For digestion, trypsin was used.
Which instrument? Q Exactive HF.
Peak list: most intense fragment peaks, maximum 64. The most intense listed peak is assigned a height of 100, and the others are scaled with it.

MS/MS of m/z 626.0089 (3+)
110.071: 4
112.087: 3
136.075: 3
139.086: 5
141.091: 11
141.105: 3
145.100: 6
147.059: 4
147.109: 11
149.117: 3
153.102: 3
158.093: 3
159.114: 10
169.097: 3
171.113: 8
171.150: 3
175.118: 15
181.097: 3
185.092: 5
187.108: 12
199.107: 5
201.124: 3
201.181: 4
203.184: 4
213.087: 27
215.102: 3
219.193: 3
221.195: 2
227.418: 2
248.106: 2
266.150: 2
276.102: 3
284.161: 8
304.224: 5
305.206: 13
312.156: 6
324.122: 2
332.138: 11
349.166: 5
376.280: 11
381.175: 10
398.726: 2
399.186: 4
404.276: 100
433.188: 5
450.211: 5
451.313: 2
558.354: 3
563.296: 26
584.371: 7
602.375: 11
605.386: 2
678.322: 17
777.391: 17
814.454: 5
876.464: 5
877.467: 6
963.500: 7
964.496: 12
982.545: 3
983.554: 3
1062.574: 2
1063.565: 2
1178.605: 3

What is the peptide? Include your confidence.
[iTRAQ8plex]-VPTPDVSVVDLTC[Propionamide]R
Estimated confidence: strong, 90%
Other contenders: none

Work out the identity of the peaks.
imm R-17 (112.09); y1-17 (158.09); internal VS-28 (159.11); internal VS-18 (169.10); internal PT-28 (171.11); y1 (175.12); internal PT-18 (181.10); internal PD-28 (185.09); internal VS (187.11); internal PT (199.11); internal PD (213.09); internal DV (215.10); internal TC[Propionamide]-28 (248.11); internal TC[Propionamide] (276.10); internal PDV (312.16); y2-17 (332.14); y2 (349.17); a1 (376.28); internal PDVS (399.19); b1 (404.28); y3-17 (433.19); y3 (450.21); y4 (563.30); b3-18 (584.37); b3 (602.38); y5 (678.32); y6 (777.39); b5 (814.45); y7 (876.46); y8 (963.50); b7-18 (982.55); b7-18 isotope (983.55); y9 (1062.57)